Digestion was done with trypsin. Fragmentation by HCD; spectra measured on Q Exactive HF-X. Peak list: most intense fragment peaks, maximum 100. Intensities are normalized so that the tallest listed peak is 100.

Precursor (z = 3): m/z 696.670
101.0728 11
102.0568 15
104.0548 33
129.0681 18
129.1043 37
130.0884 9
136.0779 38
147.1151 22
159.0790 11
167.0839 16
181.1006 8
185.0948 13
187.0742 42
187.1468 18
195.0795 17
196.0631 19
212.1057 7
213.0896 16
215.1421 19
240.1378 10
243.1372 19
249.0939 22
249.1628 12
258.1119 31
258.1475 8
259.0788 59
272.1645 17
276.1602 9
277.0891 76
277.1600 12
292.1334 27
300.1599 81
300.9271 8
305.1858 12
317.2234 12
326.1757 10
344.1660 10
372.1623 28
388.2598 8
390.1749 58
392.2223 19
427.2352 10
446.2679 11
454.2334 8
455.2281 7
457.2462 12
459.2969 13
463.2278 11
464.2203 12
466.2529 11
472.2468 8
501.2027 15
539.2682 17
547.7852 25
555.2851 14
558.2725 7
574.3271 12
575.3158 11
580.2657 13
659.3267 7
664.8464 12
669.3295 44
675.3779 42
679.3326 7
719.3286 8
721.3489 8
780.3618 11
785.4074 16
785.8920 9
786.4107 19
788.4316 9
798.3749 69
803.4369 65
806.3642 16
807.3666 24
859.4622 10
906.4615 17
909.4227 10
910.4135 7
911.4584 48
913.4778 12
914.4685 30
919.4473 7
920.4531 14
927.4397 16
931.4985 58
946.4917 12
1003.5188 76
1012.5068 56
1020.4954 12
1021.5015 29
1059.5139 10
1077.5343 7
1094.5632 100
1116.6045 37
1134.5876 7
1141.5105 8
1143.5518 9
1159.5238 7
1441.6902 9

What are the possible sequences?
1) EM(+15.99)LEKPNSMTLENYSSAK - 99%

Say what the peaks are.
277.0891,b(2)
798.3749,y(7)
259.0788,b(2)-H2O
390.1749,b(3)
1012.5068,y(9)
911.4584,y(8)
669.3295,y(6)
136.0779,imm(Y)
129.1043,y(1)-H2O
104.0548,imm(M)
372.1623,b(3)-H2O
249.0939,a(2)
147.1151,y(1)
392.2223,y(4)
906.4615,y(16)^2
213.0896,b(2)-CH4SO
927.4397,b(8)-H2O
501.2027,b(4)-H2O
102.0568,a(1)
555.2851,y(5)
580.2657,b(10)-H2O^2
305.1858,y(3)
464.2203,b(8)-H2O^2
780.3618,y(7)-H2O
326.1757,b(3)-CH4SO
427.2352,int. KPNS
1441.6902,y(13)
1143.5518,y(10)
130.0884,y(1)-NH3
721.3489,y(13)^2
1159.5238,b(10)-H2O
Looks chimeric with: GAEITISAEGADEK [z=2] - b(2) 129.0681, b(3) 258.1119, y(2) 276.1602, b(5) 472.2468, y(7) 719.3286, y(8) 806.3642, y(9) 919.4473, y(10) 1020.4954